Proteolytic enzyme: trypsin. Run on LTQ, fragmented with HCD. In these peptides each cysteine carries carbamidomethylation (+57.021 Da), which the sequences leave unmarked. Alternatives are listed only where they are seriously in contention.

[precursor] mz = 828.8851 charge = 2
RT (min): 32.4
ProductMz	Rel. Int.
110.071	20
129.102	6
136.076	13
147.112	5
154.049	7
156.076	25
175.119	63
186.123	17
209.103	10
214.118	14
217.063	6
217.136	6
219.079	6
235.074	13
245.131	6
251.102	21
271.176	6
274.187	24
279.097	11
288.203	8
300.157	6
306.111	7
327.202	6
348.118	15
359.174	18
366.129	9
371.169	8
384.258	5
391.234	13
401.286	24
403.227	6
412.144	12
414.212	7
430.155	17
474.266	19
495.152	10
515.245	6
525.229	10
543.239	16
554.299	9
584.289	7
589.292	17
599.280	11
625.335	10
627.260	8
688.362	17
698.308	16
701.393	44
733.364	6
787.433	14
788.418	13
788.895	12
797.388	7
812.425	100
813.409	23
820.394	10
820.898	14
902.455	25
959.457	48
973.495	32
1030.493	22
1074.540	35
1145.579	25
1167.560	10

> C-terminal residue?
Arginine [R].

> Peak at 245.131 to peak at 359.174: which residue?
The observed gap, 114.043, agrees with the residue mass of asparagine (N), 114.043.

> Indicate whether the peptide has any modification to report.
None to report.

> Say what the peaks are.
[(110.07, "imm. H"), (175.12, "y1"), (217.14, "a2"), (245.13, "b2"), (274.19, "y2"), (359.17, "b3"), (403.23, "y3"), (698.31, "b6"), (733.36, "y6"), (959.46, "y8"), (1030.49, "y9"), (1167.56, "y10")]

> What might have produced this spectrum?
IMNMHAPEWSGEVR - 0.99

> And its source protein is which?
DNA repair RAD52-like protein 1, mitochondrial (RAD52-1, Q9FVV7), residues 91 to 104; it is shared, with other genes numbering 1.

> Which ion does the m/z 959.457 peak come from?
The signal at m/z 959.457 is annotated y8: the last 8 residues (PEWSGEVR), charge 1+.

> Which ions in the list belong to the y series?
y1, y2, y3, y6, y8, y9 and y10.